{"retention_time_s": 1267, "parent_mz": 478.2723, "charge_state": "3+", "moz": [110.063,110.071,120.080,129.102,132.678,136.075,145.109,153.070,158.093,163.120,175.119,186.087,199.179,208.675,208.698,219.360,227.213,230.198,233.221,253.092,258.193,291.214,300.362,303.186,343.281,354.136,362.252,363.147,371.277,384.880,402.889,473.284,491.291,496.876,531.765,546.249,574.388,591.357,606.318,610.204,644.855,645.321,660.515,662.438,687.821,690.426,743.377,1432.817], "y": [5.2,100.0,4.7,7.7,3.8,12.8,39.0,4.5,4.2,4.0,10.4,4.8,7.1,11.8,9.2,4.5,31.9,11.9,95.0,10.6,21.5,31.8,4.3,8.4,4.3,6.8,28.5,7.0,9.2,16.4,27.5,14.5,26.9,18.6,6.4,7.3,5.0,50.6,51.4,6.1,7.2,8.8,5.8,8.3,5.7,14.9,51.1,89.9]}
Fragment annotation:
291.214	y1
362.252	y2
491.291	y3
606.318	y4
743.377	y5
531.765	y8(2+)
258.193	b1
371.277	b2
591.357	b4
690.426	b5
473.284	y3-H2O
230.198	a1
343.281	a2
253.092	internal-HD
110.071	Imm-H
136.075	Imm-Y
145.109	tag ion
Putative IDs:
1. (itraq4)-IIYGVHDEAK(itraq4) (firm)
Modifications: an iTRAQ 4-plex tag on the N-terminus and an iTRAQ 4-plex tag on K10
Molecular formula: C60[13C]6H105N15[15N]2O18
Error: -1.0 ppm
Matched intensity: 52%
Cleavages seen: 8 of 9
Residues whose order the peaks leave open: Y3-G4

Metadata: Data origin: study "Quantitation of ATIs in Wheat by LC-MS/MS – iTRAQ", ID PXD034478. The study's record names Triticum aestivum and Triticum turgidum subsp. durum. Protein digestion was performed with trypsin. The data come from Q Exactive HF.